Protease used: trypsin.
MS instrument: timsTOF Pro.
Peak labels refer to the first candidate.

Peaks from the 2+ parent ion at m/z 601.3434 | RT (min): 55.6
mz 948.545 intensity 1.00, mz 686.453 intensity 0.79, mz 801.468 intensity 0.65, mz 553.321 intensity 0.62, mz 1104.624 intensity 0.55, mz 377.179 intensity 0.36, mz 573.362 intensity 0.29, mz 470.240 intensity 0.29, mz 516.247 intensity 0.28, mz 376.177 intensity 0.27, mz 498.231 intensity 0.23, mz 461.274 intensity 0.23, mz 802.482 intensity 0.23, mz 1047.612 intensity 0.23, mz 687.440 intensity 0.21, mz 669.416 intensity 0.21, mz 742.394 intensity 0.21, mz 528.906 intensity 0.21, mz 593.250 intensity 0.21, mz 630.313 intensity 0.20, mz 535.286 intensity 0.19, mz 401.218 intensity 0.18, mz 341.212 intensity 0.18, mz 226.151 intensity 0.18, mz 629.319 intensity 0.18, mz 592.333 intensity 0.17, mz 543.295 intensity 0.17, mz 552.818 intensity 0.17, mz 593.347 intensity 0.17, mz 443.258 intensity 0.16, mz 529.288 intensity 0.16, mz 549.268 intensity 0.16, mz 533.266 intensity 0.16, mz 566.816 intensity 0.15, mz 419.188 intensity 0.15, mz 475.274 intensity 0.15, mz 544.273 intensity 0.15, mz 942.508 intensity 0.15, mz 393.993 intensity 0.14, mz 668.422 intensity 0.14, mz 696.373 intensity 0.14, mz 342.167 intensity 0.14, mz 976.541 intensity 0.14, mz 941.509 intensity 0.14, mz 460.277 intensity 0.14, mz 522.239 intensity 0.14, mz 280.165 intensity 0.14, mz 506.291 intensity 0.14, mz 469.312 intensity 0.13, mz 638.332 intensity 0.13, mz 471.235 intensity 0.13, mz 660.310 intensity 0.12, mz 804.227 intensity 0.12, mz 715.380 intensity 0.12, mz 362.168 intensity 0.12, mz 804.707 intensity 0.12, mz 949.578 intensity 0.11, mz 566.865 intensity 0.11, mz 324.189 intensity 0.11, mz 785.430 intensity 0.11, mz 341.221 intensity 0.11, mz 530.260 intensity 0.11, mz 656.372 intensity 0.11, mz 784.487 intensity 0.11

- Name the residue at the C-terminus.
  K, that is, lysine.

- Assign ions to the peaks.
  226.15 = a3+, 362.17 = internal VFD, 401.22 = b4+, 419.19 = internal GVFD, 443.26 = y4-NH3+, 460.28 = y4+, 469.31 = internal LINK, 498.23 = b5-H2O+, 516.25 = b5+, 552.82 = y10++, 573.36 = y5+, 592.33 = precursor-H2O++, 629.32 = b6+, 669.42 = y6-NH3+, 686.45 = y6+, 742.39 = b7+, 801.47 = y7+, 948.55 = y8+, 1047.61 = y9+, 1104.62 = y10+

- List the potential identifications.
  PGVFDLINKAK (confidence 0.99)

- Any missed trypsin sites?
  1; cleavage was missed after K9.

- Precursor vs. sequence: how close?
  -12.0 ppm, based on a calculated m/z of 601.3506.

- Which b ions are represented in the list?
  b4, b5, b6 and b7.